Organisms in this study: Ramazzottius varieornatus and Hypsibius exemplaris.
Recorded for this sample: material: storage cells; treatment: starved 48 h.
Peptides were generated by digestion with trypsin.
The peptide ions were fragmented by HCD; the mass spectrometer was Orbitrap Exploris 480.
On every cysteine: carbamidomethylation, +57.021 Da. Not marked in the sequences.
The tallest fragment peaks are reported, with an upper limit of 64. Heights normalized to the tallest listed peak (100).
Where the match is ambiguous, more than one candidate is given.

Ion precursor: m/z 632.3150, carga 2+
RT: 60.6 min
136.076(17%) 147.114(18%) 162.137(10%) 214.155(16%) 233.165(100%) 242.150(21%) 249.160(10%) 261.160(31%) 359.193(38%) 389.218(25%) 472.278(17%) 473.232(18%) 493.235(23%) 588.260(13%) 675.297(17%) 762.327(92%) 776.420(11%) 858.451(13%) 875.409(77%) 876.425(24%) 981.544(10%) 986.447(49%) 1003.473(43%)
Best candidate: FLQLSSDNPDK, 99%
PTMs: none | Formula: C55H86N14O20 | Mass error: +0.9 ppm | Cleavages seen: 8 of 10 | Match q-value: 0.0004 | Observed mass: 1262.615 Da | Order taken from the database: F1-L2, P9-D10
Peak assignments: 147.114 (y1+); 214.155 (internal-LQ-CO); 233.165 (a2+); 242.150 (internal-LQ); 261.160 (b2+); 359.193 (y3+); 389.218 (b3+); 473.232 (y4+); 493.235 (y9-H2O++); 588.260 (y5+); 675.297 (y6+); 762.327 (y7+); 875.409 (y8+); 986.447 (y9-NH3+); 1003.473 (y9+)